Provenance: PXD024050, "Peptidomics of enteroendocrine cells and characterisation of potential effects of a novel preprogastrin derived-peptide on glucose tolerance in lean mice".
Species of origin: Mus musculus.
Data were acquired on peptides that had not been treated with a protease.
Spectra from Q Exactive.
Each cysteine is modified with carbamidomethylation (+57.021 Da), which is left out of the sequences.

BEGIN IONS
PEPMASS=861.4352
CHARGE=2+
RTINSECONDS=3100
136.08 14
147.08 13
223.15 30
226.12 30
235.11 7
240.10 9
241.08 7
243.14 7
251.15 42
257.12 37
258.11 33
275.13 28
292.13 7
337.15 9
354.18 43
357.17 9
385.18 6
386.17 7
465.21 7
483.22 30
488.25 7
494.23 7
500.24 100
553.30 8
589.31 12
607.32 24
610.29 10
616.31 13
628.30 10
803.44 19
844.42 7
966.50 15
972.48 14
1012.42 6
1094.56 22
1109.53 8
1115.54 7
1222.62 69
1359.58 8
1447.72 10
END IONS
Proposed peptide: HIPTSAPVYQQPQQQ - very high, 99%
PTMs: none
Calculated monoisotopic mass: 1720.8533 Da
Backbone bonds with an ion: 8 of 14
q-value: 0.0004
From protein: LIM and SH3 domain protein 1 (Lasp1, Q61792)
Location: 165-179
Species: Mus musculus
Annotation: 147.08 -> y1 | 275.13 -> y2 | 500.24 -> y4 | 628.30 -> y5 | 1115.54 -> y9 | 251.15 -> b2 | 607.32 -> b6 | 803.44 -> b8 | 966.50 -> b9 | 1094.56 -> b10 | 1222.62 -> b11 | 1447.72 -> b13 | 257.12 -> y2-H2O | 258.11 -> y2-NH3 | 385.18 -> y3-H2O | 386.17 -> y3-NH3 | 483.22 -> y4-NH3 | 589.31 -> b6-H2O | 223.15 -> a2 | 226.12 -> int QP | 292.13 -> int YQ | 354.18 -> int QQP | 357.17 -> int PTSA | 488.25 -> int PVYQ | 553.30 -> int PTSAPV | 616.31 -> int PVYQQ | 136.08 -> imm(Y)